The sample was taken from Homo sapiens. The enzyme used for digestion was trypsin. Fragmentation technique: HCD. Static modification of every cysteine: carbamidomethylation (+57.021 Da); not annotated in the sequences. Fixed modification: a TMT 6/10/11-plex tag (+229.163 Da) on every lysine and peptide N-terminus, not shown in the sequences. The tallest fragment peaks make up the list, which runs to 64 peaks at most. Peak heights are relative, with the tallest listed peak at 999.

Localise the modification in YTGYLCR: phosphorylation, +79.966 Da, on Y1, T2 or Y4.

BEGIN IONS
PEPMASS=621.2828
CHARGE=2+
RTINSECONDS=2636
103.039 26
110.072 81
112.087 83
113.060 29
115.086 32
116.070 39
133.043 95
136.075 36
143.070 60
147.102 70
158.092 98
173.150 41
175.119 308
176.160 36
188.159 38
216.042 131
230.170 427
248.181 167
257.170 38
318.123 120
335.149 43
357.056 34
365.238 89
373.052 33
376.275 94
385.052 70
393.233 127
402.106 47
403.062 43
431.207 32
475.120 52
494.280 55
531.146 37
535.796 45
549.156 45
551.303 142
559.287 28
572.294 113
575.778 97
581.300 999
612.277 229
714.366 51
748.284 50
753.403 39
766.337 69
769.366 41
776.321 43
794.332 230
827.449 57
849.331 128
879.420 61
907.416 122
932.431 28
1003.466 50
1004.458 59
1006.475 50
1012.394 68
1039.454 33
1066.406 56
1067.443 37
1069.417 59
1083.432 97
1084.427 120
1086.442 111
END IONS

Judged by b2 at 494.280, b3 at 551.303 and y5 at 748.284, the fit is to Y4 and not to T2. Placement on Y4 fits b1 at 393.233, b3 at 551.303 and y6 at 849.331; placement on Y1 does not. The location is Y4: YTGY(ph)LCR.

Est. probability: 99%
Fragment ions: 175.119 [y1], 335.149 [y2], 748.284 [y5], 849.331 [y6], 393.233 [b1], 494.280 [b2], 551.303 [b3], 794.332 [b4], 907.416 [b5], 1067.443 [b6], 158.092 [y1-NH3], 318.123 [y2-NH3], 431.207 [y3-NH3], 776.321 [b4-H2O], 365.238 [a1], 766.337 [a4], 879.420 [a5], 1039.454 [a6], 572.294 [precursor-H3PO4++], 612.277 [precursor-H2O++], 402.106 [int TGY(ph)], 112.087 [immonium R-NH3], 133.043 [immonium C(cam)], 136.075 [immonium Y], 216.042 [immonium Y(ph)], 230.170 [cleaved tag]